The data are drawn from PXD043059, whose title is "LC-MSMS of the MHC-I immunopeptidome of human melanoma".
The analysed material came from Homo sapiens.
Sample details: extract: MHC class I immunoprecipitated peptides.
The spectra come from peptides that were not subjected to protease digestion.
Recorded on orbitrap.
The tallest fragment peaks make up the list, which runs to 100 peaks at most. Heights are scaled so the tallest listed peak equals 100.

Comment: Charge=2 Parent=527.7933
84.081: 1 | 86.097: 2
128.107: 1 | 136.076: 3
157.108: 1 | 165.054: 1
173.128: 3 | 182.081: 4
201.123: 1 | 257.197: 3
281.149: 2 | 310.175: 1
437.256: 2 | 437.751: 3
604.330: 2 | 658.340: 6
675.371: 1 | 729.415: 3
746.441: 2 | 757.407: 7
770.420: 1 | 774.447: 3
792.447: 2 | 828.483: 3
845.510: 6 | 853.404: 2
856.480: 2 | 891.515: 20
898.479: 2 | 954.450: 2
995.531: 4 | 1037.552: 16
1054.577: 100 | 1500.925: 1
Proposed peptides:
* RQYRAVVY	99%
Calculated monoisotopic mass: 1053.5720 Da
Precursor error: +0.1 ppm
Bonds covered: 6 of 7
Organism: Homo sapiens
Observed mass: 1053.572 Da
Residues the ladder does not order: Y3-R4
Assignments: imm. Y (136.076) | y1 (182.081) | y2 (281.149) | b7++ (437.256) | b4 (604.330) | b5-NH3 (658.340) | b5 (675.371) | b6-NH3 (757.407) | y6 (770.420) | b7-NH3 (856.480) | y7 (898.479) | parent (1054.577)